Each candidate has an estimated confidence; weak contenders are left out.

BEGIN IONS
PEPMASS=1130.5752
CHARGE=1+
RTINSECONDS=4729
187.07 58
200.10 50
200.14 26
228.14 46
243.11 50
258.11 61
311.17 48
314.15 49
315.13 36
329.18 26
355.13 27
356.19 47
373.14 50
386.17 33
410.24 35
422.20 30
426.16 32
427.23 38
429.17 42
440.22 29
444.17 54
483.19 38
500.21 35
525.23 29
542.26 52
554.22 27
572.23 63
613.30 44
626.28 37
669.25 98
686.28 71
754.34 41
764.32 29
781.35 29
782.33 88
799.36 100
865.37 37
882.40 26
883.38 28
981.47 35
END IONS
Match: GEADAQNITVL, firm
Modifications: none | Calculated mass: 1129.5615 Da | Error: +5.7 ppm | Bond coverage: 7 of 10 | Protein's organism: Homo sapiens | Precursor neutral mass: 1129.568 Da | Order not fixed by the main ion series: G1-E2, T9-L11
Peak labels: 187.07 -> b(2), 200.10 -> int. AQ, 200.14 -> int. NI-28, 228.14 -> int. NI, 243.11 -> int. QN, 258.11 -> b(3), 311.17 -> int. NIT-18, 314.15 -> int. AQN, 315.13 -> int. DAQ, 329.18 -> int. NIT, 356.19 -> int. QNI, 373.14 -> b(4), 386.17 -> int. ADAQ, 426.16 -> b(5)-18, 427.23 -> int. AQNI, 429.17 -> int. DAQN, 444.17 -> b(5), 554.22 -> b(6)-18, 572.23 -> b(6), 669.25 -> b(7)-17, 686.28 -> b(7), 781.35 -> b(8)-18, 782.33 -> b(8)-17, 799.36 -> b(8), 882.40 -> b(9)-18, 883.38 -> b(9)-17, 981.47 -> b(10)-18

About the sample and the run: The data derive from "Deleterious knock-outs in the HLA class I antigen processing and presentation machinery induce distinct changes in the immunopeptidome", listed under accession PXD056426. Sample origin: Homo sapiens. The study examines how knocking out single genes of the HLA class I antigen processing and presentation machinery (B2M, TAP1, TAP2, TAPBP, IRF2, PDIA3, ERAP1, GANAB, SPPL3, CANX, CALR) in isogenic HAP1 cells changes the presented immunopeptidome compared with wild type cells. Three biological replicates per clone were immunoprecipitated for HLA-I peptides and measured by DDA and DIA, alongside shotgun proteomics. Prep note: protease digestion skipped. Run on Q Exactive HF, fragmented with HCD.